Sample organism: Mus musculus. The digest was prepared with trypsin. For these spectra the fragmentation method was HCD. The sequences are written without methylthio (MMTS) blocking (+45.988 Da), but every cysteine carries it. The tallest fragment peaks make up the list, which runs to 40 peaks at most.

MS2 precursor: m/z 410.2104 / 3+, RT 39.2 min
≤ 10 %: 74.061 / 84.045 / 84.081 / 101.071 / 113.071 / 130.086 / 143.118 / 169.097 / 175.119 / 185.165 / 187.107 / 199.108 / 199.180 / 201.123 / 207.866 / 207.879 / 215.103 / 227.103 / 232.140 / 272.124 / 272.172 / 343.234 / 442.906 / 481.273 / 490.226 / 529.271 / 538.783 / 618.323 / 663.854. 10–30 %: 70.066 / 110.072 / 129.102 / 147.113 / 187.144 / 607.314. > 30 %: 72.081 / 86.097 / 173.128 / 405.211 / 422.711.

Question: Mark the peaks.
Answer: 175.119 y1 +R, 232.140 y2 +G, 490.226 y4 +EE, 618.323 y5 +K, 422.711 y7²⁺ +PE, 215.103 b2 +VD, 272.124 b3 +G, 187.107 a2, 199.108 int PE-CO, 227.103 int PE, 70.066 P immonium, 72.081 V immonium, 84.045 E-H2O immonium, 84.081 K-NH3 immonium, 86.097 L/I immonium

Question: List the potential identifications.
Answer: {"VDGLPEKEEGR": 0.99}

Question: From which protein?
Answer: Ankyrin repeat domain-containing protein 11 (Ankrd11, E9Q4F7), residues 1137 to 1147.

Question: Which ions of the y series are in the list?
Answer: y1, y2, y4, y5 and y7.